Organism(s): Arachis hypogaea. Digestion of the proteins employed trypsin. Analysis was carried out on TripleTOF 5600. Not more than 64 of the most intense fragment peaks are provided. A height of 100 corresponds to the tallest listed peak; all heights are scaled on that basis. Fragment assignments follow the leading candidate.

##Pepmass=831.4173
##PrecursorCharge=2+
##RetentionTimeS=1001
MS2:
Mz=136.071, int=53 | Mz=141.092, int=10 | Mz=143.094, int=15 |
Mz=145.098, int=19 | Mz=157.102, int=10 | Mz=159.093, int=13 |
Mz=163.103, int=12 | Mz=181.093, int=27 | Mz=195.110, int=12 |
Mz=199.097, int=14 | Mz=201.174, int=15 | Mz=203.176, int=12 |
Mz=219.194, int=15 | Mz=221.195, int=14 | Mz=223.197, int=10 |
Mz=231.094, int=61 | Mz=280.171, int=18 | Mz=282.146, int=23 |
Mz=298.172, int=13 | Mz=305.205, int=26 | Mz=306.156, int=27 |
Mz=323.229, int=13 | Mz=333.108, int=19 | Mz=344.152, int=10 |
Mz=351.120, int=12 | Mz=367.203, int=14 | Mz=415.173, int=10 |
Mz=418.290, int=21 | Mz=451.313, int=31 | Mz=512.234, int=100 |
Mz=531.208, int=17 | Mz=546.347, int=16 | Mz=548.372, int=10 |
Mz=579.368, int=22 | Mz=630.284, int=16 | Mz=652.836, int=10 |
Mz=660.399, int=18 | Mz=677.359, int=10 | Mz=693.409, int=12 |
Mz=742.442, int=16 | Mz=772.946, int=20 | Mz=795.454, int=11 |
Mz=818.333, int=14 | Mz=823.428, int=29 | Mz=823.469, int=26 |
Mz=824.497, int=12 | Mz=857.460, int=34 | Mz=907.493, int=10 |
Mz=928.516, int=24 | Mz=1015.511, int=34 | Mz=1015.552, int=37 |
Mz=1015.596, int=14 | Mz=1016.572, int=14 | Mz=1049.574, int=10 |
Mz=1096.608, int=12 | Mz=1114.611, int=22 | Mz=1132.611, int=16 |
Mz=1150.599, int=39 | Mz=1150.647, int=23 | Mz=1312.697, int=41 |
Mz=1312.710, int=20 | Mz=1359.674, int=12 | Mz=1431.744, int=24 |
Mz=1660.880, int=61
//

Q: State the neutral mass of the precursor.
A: Mass (neutral) 1660.820 Da, computed as (m/z − 1.00728) × 2.

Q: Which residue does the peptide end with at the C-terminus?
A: D, that is, aspartate.

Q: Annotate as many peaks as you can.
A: y2 = 231.09 | y5 = 512.23 | b1 = 418.29 | b2 = 546.35 | b3 = 660.40 | b4 = 823.47 | b6 = 1049.57 | b7 = 1150.60 | b10 = 1431.74 | b7-H2O = 1132.61 | int. PPS = 282.15

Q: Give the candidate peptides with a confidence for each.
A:
1) [iTRAQ8plex]-LQNYPETPPSPD (0.99)

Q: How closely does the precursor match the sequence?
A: Taking 831.4198 as the calculated m/z, the error equals -3.1 ppm.

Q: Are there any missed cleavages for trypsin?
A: None were missed.